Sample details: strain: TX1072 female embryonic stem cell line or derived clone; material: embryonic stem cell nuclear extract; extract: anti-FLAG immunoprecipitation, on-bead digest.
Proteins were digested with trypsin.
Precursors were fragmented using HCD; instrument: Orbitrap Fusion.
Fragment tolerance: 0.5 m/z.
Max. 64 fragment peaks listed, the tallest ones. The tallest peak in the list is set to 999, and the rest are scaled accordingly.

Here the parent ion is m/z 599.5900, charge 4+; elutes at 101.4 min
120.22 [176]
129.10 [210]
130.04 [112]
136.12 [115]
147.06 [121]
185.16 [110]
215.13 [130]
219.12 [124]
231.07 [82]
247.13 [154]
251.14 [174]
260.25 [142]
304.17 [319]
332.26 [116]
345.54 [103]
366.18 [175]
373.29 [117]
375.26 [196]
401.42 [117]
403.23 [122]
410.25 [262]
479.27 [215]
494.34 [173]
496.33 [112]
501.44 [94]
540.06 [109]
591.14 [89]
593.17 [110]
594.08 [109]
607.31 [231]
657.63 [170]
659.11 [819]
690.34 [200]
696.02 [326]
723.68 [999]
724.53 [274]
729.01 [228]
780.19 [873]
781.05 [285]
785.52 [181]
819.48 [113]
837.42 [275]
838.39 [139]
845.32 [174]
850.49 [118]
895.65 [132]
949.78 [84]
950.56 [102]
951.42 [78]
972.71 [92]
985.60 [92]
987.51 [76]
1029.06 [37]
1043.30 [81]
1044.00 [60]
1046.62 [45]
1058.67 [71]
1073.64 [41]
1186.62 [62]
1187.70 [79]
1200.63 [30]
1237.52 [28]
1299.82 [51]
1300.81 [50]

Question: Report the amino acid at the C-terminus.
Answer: Residue: lysine (K).

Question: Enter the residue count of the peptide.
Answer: It has 20 residues.

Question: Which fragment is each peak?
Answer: y1 at 147.06 | y2 at 260.25 | y3 at 373.29 | y4 at 501.44 | y11^2 at 659.11 | y12^2 at 723.68 | y13^2 at 780.19 | b2 at 251.14 | b3 at 366.18 | b4 at 479.27 | b5 at 607.31 | b5^2 at 304.17 | b7 at 837.42 | b13^2 at 785.52 | y1-H2O at 129.10 | b6-H2O at 690.34 | b7-H2O at 819.48 | Imm-Y at 136.12 | b7 13C at 838.39

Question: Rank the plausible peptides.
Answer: IHDLQTELEGYRNIIVQLLK
Confidence: 0.99
Also possible: none found